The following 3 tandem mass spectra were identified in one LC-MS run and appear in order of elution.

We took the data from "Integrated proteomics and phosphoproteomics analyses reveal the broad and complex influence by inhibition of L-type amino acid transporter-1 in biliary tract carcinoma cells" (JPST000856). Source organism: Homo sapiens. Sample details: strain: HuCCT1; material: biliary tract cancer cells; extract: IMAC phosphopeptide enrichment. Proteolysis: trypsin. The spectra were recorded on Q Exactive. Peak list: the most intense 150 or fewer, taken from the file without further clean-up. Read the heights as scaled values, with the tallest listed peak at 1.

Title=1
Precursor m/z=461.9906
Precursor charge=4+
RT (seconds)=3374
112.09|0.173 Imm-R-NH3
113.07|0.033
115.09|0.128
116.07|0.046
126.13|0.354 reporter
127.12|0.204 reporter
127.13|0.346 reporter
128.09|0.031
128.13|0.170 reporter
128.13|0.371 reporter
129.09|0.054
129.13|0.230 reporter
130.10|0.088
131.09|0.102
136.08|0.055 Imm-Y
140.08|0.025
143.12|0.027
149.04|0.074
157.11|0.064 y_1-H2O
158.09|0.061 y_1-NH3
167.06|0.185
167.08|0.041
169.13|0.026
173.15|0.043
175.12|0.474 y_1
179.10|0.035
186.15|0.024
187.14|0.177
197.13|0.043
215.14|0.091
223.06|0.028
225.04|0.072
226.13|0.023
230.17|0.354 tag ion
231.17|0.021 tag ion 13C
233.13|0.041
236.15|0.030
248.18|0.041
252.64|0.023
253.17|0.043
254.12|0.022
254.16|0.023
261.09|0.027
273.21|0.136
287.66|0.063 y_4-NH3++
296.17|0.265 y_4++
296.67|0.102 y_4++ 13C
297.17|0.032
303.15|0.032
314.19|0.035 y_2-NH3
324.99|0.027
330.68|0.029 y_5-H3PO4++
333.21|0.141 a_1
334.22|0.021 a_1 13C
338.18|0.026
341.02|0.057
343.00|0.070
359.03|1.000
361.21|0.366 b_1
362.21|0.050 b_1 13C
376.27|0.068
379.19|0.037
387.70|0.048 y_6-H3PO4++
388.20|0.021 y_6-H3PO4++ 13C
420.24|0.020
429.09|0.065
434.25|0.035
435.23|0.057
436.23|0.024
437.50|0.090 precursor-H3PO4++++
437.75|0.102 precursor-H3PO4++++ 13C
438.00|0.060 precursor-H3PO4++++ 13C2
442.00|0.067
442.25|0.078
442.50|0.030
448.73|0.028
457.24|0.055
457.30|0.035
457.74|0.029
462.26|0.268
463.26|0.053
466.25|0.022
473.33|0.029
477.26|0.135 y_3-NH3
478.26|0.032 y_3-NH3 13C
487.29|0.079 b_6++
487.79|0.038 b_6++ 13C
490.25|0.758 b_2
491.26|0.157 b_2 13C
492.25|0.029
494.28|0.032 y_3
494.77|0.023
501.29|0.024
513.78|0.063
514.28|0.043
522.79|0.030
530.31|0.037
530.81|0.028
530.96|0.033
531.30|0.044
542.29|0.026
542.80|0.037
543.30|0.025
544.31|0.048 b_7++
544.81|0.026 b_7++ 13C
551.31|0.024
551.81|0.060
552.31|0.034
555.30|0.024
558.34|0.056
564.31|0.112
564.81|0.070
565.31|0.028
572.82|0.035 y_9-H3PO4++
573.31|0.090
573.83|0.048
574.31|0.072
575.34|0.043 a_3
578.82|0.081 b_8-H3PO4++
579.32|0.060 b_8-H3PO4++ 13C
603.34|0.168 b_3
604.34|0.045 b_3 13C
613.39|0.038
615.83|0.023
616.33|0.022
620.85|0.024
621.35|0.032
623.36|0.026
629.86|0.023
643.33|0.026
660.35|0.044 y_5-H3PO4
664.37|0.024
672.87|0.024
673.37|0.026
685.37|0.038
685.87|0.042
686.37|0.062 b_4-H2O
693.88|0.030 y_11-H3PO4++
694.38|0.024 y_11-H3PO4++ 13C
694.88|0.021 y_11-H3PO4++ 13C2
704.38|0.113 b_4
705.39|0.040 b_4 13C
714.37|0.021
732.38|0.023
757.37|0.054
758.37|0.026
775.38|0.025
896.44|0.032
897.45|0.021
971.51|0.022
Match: (+229.16)-MEITIRNS(+79.97)PYRR, 0.99
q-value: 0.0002
Residues whose order the peaks leave open: I5-R6, Y10-R11

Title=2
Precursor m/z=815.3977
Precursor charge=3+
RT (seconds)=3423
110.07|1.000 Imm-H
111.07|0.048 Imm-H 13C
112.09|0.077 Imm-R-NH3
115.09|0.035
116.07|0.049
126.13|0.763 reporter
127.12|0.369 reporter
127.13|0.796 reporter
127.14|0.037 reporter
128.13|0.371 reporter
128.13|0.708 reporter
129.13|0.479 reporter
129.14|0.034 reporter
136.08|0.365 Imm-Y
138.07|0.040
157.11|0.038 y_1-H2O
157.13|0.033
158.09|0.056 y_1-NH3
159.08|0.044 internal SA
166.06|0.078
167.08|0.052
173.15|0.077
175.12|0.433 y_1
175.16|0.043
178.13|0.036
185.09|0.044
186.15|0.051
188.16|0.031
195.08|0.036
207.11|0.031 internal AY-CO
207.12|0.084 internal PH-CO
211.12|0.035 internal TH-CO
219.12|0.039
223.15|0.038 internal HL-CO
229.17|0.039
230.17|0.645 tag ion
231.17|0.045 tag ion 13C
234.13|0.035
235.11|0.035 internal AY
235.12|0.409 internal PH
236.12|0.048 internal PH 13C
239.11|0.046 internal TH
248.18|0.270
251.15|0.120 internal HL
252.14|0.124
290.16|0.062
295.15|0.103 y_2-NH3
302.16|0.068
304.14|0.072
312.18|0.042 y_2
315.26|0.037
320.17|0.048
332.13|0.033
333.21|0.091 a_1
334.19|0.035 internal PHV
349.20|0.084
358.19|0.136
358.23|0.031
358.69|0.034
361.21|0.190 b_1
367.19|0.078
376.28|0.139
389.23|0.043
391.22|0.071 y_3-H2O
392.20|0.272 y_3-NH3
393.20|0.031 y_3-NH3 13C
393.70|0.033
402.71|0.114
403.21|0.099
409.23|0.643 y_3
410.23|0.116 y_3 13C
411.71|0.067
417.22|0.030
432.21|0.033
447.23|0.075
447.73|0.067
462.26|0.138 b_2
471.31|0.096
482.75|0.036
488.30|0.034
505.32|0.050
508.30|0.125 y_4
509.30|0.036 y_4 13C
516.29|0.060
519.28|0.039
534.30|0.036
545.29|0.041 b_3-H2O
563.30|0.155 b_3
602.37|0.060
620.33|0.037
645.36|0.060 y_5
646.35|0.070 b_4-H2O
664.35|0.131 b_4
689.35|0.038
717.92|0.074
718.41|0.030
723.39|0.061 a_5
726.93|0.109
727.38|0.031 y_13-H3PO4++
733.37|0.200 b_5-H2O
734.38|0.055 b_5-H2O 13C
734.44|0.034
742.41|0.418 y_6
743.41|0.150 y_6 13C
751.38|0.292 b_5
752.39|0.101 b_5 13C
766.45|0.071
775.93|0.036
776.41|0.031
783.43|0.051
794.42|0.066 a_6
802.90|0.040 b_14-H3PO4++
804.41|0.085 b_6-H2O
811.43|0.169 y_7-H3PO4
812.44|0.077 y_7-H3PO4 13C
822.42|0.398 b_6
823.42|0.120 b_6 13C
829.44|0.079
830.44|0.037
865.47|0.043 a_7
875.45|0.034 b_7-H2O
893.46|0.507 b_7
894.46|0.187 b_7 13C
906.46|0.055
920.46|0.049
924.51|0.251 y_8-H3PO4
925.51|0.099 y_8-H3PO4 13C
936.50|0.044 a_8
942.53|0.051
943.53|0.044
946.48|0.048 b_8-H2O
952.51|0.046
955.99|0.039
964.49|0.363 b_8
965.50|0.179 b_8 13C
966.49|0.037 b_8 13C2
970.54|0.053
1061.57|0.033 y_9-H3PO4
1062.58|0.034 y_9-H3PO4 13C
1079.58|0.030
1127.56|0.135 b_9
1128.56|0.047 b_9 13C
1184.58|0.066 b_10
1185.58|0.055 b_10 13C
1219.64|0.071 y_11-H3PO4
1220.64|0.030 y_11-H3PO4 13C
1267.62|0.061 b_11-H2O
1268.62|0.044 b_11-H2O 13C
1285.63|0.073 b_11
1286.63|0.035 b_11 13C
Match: (+229.16)-MTTTSAAAYGTHLS(+79.97)PHVPHR, 0.95
Residues whose order the peaks leave open: H12-S14

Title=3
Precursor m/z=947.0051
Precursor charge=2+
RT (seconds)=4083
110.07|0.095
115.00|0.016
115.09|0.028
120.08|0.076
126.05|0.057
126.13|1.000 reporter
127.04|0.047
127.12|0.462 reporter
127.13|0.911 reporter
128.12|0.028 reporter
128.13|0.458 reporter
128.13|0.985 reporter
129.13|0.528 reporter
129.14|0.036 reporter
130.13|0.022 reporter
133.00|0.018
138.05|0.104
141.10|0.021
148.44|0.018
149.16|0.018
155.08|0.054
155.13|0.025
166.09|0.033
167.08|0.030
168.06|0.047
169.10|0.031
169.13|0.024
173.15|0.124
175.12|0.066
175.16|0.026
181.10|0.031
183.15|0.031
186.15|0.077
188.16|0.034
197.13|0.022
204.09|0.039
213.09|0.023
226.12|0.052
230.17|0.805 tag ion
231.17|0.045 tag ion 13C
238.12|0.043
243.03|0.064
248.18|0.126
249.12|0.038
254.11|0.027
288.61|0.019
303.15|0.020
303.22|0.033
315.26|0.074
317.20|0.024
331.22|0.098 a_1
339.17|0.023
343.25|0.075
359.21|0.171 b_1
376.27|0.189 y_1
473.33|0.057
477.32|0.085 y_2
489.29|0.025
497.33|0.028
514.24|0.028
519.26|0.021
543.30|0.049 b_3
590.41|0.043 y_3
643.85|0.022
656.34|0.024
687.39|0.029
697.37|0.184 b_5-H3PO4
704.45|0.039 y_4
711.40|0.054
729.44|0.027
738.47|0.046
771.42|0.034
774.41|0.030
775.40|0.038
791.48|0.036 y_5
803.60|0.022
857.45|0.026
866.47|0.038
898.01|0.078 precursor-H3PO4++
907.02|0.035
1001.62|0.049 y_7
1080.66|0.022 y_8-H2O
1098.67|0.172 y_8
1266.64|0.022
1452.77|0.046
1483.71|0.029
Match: (+229.16)-EPSAT(+79.97)PPISNLTK(+229.16), 0.90
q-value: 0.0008
Residues whose order the peaks leave open: P2-S3, A4-T5, P7-I8